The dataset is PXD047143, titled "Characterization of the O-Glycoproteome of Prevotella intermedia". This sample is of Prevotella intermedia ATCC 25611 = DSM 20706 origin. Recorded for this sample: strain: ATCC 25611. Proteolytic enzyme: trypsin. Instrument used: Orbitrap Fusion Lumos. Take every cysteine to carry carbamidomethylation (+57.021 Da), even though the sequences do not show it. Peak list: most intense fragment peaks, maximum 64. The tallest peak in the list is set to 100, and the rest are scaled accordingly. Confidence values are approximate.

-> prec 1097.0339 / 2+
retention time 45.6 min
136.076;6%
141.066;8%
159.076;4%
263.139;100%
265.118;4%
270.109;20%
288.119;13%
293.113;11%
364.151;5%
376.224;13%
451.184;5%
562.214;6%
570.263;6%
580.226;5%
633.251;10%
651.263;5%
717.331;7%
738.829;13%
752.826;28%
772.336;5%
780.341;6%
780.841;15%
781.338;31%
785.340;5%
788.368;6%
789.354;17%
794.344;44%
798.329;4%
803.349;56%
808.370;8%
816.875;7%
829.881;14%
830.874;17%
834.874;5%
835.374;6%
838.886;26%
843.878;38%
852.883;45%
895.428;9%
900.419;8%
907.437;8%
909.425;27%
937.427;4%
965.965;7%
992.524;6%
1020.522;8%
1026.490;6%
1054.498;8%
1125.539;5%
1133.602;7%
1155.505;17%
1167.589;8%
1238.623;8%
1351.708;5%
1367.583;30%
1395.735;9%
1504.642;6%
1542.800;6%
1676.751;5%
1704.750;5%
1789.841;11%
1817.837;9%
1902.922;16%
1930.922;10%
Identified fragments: {"263.14": "y2", "376.22": "y3", "1395.74": "y13", "1542.80": "y14", "159.08": "b2", "288.12": "b3", "451.18": "b4", "580.23": "b5", "651.26": "b6", "798.33": "b7", "1155.51": "b11", "1367.58": "b13", "1504.64": "b14", "752.83": "b14^2", "803.35": "b15^2", "1704.75": "b16", "852.88": "b16^2", "1817.84": "b17", "909.43": "b17^2", "1930.92": "b18", "965.97": "b18^2", "141.07": "b2-H2O", "270.11": "b3-H2O", "562.21": "b5-H2O", "633.25": "b6-H2O", "794.34": "b15-H2O^2", "843.88": "b16-H2O^2", "900.42": "b17-H2O^2", "1789.84": "a17", "1902.92": "a18", "265.12": "int(EY-CO)", "293.11": "int(EY)", "364.15": "int(YEA)", "136.08": "Y immonium"}
Best candidate: GTEYEAFGGSRPDHTVILPF
ID confidence: confident, 99%
Chemical formula: C100H145N25O31; Monoisotopic mass: 2192.0538 Da; Precursor mass error: -0.3 ppm; Explained intensity: 68%; Bonds covered: 13 of 19; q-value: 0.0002; Measured neutral mass: 2192.053 Da; Peptide ends: one end was not made by the enzyme; Residues whose order the peaks leave open: G1-T2, G8-R11, P12-D13, P19-F20